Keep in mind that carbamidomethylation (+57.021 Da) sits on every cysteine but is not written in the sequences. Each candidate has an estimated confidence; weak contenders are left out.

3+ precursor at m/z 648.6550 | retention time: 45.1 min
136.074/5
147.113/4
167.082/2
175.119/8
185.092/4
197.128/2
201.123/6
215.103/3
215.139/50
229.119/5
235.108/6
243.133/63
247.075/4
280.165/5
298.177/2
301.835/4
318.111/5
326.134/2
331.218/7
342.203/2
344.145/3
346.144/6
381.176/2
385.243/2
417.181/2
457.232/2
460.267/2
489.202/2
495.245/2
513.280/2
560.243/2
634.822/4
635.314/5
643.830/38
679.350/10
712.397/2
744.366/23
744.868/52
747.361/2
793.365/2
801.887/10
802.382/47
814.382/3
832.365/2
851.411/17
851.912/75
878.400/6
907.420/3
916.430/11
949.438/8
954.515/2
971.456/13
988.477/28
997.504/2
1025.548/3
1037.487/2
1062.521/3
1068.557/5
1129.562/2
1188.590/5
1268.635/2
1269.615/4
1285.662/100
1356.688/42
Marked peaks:
| m/z | ion |
|---|---|
| 175.119 | y1 +R |
| 331.218 | y2 +R |
| 460.267 | y3 +E |
| 988.477 | y9 |
| 1188.590 | y11 +SL |
| 1285.662 | y12 +P |
| 1356.688 | y13 +A |
| 744.366 | y14^2+ +M |
| 801.887 | y15^2+ +D |
| 851.411 | y16^2+ +V |
| 243.133 | b2 +LE |
| 342.203 | b3 +V |
| 457.232 | b4 +D |
| 802.382 | y7-18 |
| 971.456 | y9-17 |
| 1268.635 | y12-17 |
| 634.822 | y12-17^2+ |
| 793.365 | y15-17^2+ |
| 907.420 | y17-17^2+ |
| 215.139 | a2 |
| 167.082 | PS-18 internal |
| 185.092 | PS internal |
| 201.123 | SL internal |
| 215.103 | VD internal |
| 229.119 | EV internal |
| 247.075 | DM internal |
| 280.165 | PSL-18 internal |
| 298.177 | PSL internal |
| 318.111 | DMA internal |
| 326.134 | EVD-18 internal |
| 344.145 | EVD internal |
| 346.144 | VDM internal |
| 417.181 | VDMA internal |
Candidates:
1. LEVDMAPSLPASSGEERR (confidence 99%)
PTMs: none
Molecular formula: C80H134N24O30S
Precursor mass error: +0.7 ppm
Explained intensity: 64%
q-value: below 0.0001
From protein: Uncharacterized protein (SMACR_08951, A0A8S8ZRW8)
Taxon: Sordaria macrospora
Order not fixed by the main ion series: L1-E2, S8-L9, P10-E15

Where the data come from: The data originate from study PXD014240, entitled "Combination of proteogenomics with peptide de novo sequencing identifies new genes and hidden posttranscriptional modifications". The sample was prepared from Sordaria macrospora. Experimental condition: strain: R19027 (wild type); genotype: wild type; genome: PRJNA391581; material: mycelium; time: 7 days; medium: BMM liquid medium; method: trypsin digestion, pH 8. Enzymatic digestion was performed using trypsin.